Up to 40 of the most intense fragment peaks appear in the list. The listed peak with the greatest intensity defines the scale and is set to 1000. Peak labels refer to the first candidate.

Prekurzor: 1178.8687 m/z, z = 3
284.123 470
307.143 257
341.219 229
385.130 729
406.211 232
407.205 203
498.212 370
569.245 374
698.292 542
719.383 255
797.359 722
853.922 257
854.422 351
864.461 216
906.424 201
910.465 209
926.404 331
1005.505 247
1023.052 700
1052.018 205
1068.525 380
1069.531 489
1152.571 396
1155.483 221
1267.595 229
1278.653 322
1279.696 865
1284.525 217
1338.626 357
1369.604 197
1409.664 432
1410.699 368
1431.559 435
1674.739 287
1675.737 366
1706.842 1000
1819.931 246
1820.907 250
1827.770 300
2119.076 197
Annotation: none
Top hit: no confident match

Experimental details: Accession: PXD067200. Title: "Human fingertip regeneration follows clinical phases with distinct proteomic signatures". Derived from Homo sapiens. Sample details: material: wound fluid; clinical group: fingertip amputation wound; treatment: silicone finger cap. Proteolysis: trypsin. Acquired on Q Exactive HF.